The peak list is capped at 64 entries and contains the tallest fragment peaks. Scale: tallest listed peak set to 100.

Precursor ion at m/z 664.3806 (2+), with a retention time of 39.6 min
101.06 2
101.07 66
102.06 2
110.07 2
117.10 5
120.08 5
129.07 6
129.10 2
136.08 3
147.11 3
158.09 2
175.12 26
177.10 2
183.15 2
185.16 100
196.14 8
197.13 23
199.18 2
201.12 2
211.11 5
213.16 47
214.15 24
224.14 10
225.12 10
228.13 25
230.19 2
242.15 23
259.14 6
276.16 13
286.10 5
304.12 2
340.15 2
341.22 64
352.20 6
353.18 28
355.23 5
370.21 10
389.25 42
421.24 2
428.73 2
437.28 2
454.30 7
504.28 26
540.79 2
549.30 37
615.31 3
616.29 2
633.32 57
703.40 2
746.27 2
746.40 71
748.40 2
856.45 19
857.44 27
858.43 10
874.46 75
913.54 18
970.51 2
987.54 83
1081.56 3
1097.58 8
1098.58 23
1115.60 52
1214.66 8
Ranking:
  IVQLQIEDLTR - 0.99
Modified residues: none
Calculated mass: 1326.7507 Da
Error: -3.1 ppm
Backbone bonds with an ion: 9 of 10
Observed mass: 1326.747 Da
Marked peaks:
m/z 175.12: y1
m/z 276.16: y2
m/z 389.25: y3
m/z 504.28: y4
m/z 633.32: y5
m/z 746.40: y6
m/z 874.46: y7
m/z 987.54: y8
m/z 1115.60: y9
m/z 213.16: b2
m/z 341.22: b3
m/z 454.30: b4
m/z 158.09: y1-NH3
m/z 259.14: y2-NH3
m/z 615.31: y5-H2O
m/z 616.29: y5-NH3
m/z 856.45: y7-H2O
m/z 857.44: y7-NH3
m/z 428.73: y7-H2O²⁺
m/z 970.51: y8-NH3
m/z 1098.58: y9-NH3
m/z 549.30: y9-H2O²⁺
m/z 437.28: b4-NH3
m/z 185.16: a2
m/z 214.15: int QL-CO
m/z 228.13: int VQ
m/z 242.15: int QL
m/z 355.23: int LQI
m/z 370.21: int QLQ
m/z 101.07: Imm-Q
m/z 102.06: Imm-E

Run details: Sample from Homo sapiens. Sample details: run type: fraction series; strain: MHCC97H; material: cells; health: hepatocellular carcinoma; method: Q Exactive, data-dependent LC-MS/MS. Fragmented by HCD.